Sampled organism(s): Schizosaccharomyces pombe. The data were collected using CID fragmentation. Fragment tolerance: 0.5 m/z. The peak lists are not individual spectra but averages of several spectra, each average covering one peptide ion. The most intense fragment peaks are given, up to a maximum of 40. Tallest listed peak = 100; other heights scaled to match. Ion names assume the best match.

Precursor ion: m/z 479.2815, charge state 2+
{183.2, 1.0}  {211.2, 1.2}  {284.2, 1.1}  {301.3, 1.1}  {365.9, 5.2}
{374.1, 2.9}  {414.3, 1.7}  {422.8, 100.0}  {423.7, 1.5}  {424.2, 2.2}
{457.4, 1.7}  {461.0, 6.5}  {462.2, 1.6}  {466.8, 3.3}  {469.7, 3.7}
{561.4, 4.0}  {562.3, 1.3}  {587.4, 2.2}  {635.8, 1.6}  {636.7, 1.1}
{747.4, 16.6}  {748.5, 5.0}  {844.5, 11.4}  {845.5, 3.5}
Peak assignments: 561.4 y_5, 747.4 y_6 +W, 374.1 y_6^2, 844.5 y_7 +P, 422.8 y_7^2, 211.2 b_2 +IP, 183.2 a_2, 562.3 y_5 M+1, 748.5 y_6 M+1, 845.5 y_7 M+1
Candidate: IPWFIGPK (99%)
Mods: none
Chemical formula: C50H72N10O9
Monoisotopic mass: 956.5484 Da
Share of listed intensity explained: 81%
Protein's organism: Schizosaccharomyces pombe
Stretches of unproven order: F4-K8